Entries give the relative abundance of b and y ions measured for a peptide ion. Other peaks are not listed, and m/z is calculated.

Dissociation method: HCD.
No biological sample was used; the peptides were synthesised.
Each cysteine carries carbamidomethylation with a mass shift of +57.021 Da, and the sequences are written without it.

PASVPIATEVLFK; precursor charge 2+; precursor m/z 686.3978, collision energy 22
147.113	40	y_1
169.097	154	b_2
256.129	213	b_3
294.181	40	y_2
355.198	673	b_4
407.265	18	y_3
452.250	24	b_5
509.303	82	y_9²⁺
565.334	22	b_6
635.376	19	y_5
636.372	28	b_7
736.424	38	y_6
807.461	36	y_7
866.462	24	b_9
920.545	30	y_8
1017.598	999	y_9
1203.698	117	y_11
1274.735	24	y_12

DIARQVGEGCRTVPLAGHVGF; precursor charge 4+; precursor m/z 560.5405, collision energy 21
166.086	162	y_1
223.108	25	y_2
229.118	154	b_2
230.121	15	y_4²⁺
292.661	35	b_5²⁺
294.150	48	y_6²⁺
342.195	41	b_6²⁺
370.706	27	b_7²⁺
399.219	726	y_8²⁺
435.227	32	b_8²⁺
448.554	68	b_12³⁺
481.577	102	b_13³⁺
513.928	66	b_14³⁺
516.257	78	y_5
584.315	61	b_5
587.294	266	y_6
647.336	65	y_18³⁺
657.343	22	y_12²⁺
671.015	999	y_19³⁺
672.328	166	b_12²⁺
673.018	19	b_19³⁺
683.383	57	b_6
685.854	136	y_13²⁺
700.378	80	y_7
721.862	995	b_13²⁺
740.405	22	b_7
750.375	75	y_14²⁺
778.886	185	y_15²⁺
797.430	219	y_8
826.930	56	b_15²⁺

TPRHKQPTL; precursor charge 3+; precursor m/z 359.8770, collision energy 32
132.102	999	y_1
199.108	246	b_2
233.150	192	y_2
310.685	338	b_5²⁺
330.202	322	y_3
355.209	174	b_3
374.714	999	b_6²⁺
423.241	428	b_7²⁺
473.764	190	b_8²⁺
488.788	119	y_8²⁺
492.268	443	b_4
620.363	372	b_5
748.421	414	b_6

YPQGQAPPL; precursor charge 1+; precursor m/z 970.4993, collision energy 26
326.207	359	y_3
389.182	37	b_3
397.245	33	y_4
574.262	134	b_5
582.325	36	y_6
645.299	999	b_6
742.352	69	b_7
807.436	49	y_8

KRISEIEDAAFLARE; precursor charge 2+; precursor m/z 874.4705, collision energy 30
148.060	49	y_1
285.203	197	b_2
304.162	51	y_2
375.199	75	y_3
398.287	52	b_3
488.283	46	y_4
521.780	38	b_9²⁺
557.299	130	b_10²⁺
614.362	197	b_5
630.833	103	b_11²⁺
687.375	92	b_12²⁺
777.425	999	y_7
800.944	270	b_14²⁺
856.489	159	b_7
892.452	158	y_8
971.516	742	b_8
1021.495	84	y_9
1113.590	84	b_10
1134.579	149	y_10
1260.658	53	b_11
1350.654	72	y_12
1463.738	85	y_13

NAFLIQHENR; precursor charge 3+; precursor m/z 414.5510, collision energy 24
175.119	64	y_1
186.087	207	b_2
278.135	126	y_4²⁺
289.162	133	y_2
333.156	226	b_3
342.165	113	y_5²⁺
398.707	796	y_6²⁺
418.204	112	y_3
455.249	891	y_7²⁺
528.783	999	y_8²⁺
555.263	396	y_4
564.301	245	y_9²⁺
683.322	382	y_5
796.406	216	y_6
909.490	35	y_7

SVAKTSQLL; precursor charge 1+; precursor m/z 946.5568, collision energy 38
187.108	999	b_2
245.186	149	y_2
258.145	316	b_3
386.240	142	b_4
487.287	812	b_5
574.320	136	b_6

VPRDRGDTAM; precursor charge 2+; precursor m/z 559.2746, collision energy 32
150.058	154	y_1
398.707	999	b_7²⁺
449.230	93	b_8²⁺
468.257	139	b_4
484.749	207	b_9²⁺
509.740	247	y_9²⁺
650.293	111	y_6

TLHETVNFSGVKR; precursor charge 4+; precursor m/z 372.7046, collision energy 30
175.119	275	y_1
201.645	9	y_3²⁺
215.139	20	b_2
230.156	101	y_4²⁺
241.124	9	b_4²⁺
273.672	232	y_5²⁺
291.648	21	b_5²⁺
303.214	140	y_2
347.206	245	y_6²⁺
352.198	304	b_3
402.282	74	y_3
404.227	204	y_7²⁺
425.226	98	y_11³⁺
453.761	45	y_8²⁺
459.304	599	y_4
462.921	7	y_12³⁺
481.241	193	b_4
504.285	28	y_9²⁺
546.336	999	y_5
568.807	31	y_10²⁺
582.288	196	b_5
637.336	20	y_11²⁺
681.357	8	b_6
693.404	194	y_6
807.447	115	y_7
906.516	16	y_8
1007.563	6	y_9

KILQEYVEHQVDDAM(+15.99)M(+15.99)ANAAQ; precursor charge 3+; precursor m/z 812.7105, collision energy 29
147.076	999	y_1
218.114	571	y_2
242.186	29	b_2
289.151	56	y_3
355.270	32	b_3
403.194	48	y_4
570.806	61	b_9²⁺
612.372	34	b_5
634.835	132	b_10²⁺
684.370	89	b_11²⁺
741.883	89	b_12²⁺
799.396	252	b_13²⁺
834.915	460	b_14²⁺
874.503	51	b_7
908.433	508	b_15²⁺
981.950	121	b_16²⁺
1003.546	59	b_8
1017.469	107	b_17²⁺
1074.490	72	b_18²⁺
1110.009	153	b_19²⁺
1140.605	83	b_9
1145.528	66	b_20²⁺

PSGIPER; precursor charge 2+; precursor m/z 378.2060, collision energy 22
175.119	99	y_1
185.092	222	b_2
242.114	126	b_3
355.198	210	b_4
401.214	619	y_3
514.298	36	y_4
571.320	598	y_5
581.293	22	b_6
658.352	999	y_6

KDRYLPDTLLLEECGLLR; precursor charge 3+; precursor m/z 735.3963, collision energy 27
175.119	148	y_1
244.129	21	b_2
288.203	107	y_2
309.673	25	y_5²⁺
400.230	18	b_3
401.287	38	y_3
444.732	75	b_7²⁺
458.309	126	y_4
495.256	352	b_8²⁺
495.258	352	y_8²⁺
551.798	972	b_9²⁺
551.800	972	y_9²⁺
608.340	999	b_10²⁺
608.342	999	y_10²⁺
618.339	279	y_5
664.882	333	b_11²⁺
676.378	146	b_5
716.379	30	y_12²⁺
729.404	342	b_12²⁺
747.382	518	y_6
793.925	63	b_13²⁺
876.424	889	y_7
888.457	74	b_7
958.993	42	b_16²⁺
989.505	843	b_8
989.508	843	y_8
1038.543	54	y_17²⁺
1102.589	484	b_9
1102.593	484	y_9
1215.673	153	b_10
1215.677	153	y_10

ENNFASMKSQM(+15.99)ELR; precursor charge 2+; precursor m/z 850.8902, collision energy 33
175.119	592	y_1
244.093	867	b_2
288.203	721	y_2
358.136	999	b_3
417.246	168	y_3
505.204	376	b_4
563.273	112	y_9²⁺
564.281	106	y_4
576.241	174	b_5
598.792	127	y_10²⁺
663.273	84	b_6
672.326	235	y_11²⁺
692.340	165	y_5
729.347	227	y_12²⁺
779.372	888	y_6
786.369	372	y_13²⁺
794.314	59	b_7
907.467	544	y_7
1009.441	67	b_9
1038.507	377	y_8
1125.539	949	y_9
1196.576	860	y_10
1343.645	184	y_11
1457.688	57	y_12

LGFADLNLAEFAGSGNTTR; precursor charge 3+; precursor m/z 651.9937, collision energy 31
171.113	131	b_2
175.119	203	y_1
318.181	126	b_3
504.245	132	b_5
548.279	205	y_5
635.311	125	y_6
692.332	999	y_7
731.372	259	b_7
763.369	420	y_8
844.456	217	b_8
892.434	151	y_17²⁺
910.438	218	y_9
915.493	82	b_9
1039.480	187	y_10
1044.536	325	b_10
1110.517	90	y_11